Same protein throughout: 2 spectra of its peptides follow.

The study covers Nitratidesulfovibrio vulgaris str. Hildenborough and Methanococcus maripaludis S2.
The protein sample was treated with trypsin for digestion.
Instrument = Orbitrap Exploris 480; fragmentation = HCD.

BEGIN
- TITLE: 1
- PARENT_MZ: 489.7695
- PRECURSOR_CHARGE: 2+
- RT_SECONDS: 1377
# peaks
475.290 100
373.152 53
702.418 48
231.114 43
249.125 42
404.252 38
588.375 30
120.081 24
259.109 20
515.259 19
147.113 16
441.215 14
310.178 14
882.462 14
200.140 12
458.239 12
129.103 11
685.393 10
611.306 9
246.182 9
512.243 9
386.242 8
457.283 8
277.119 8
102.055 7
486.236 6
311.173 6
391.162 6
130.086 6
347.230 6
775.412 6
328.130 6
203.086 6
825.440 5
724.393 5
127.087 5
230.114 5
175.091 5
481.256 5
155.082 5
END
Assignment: EFNIAGTVK - 99%
Marked peaks: 147.113 (y1), 246.182 (y2), 347.230 (y3), 404.252 (y4), 475.290 (y5), 588.375 (y6), 702.418 (y7), 277.119 (b2), 391.162 (b3), 129.103 (y1-H2O), 130.086 (y1-NH3), 386.242 (y4-H2O), 457.283 (y5-H2O), 685.393 (y7-NH3), 259.109 (b2-H2O), 373.152 (b3-H2O), 486.236 (b4-H2O), 102.055 (a1), 249.125 (a2), 481.256 (precursor-NH3^2), 230.114 (int. AGT), 120.081 (imm. F)

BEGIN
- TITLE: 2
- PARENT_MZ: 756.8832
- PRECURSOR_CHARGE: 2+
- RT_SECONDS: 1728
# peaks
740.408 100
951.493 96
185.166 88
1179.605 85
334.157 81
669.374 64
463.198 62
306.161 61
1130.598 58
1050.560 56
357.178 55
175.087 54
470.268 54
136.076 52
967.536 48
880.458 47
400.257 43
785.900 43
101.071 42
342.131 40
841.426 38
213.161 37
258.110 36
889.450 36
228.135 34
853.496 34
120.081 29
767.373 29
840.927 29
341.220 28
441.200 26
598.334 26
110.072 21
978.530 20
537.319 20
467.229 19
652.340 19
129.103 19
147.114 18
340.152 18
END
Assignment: FWEVALDDHPGVK - 99%
Marked peaks: 147.114 (y1), 400.257 (y4), 537.319 (y5), 652.340 (y6), 767.373 (y7), 880.458 (y8), 951.493 (y9), 1050.560 (y10), 1179.605 (y11), 334.157 (b2), 463.198 (b3), 129.103 (y1-H2O), 306.161 (a2), 110.072 (imm. H), 120.081 (imm. F)
Apparently also in the isolation window: IVQEVQPDEVYNLAAQSHVK, charge 3, m/z 756.40; its peaks: 213.161 (b2), 341.220 (b3), 598.334 (y5), 669.374 (y6), 740.408 (y7), 853.496 (y8), 967.536 (y9), 1130.598 (y10)

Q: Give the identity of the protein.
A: sulfate adenylyltransferase (sat, Q72CI8, Nitratidesulfovibrio vulgaris).

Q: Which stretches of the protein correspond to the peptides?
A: FWEVALDDHPGVK (146-158), EFNIAGTVK (165-173).

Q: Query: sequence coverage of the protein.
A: A total of 22 of 427 residues (5%).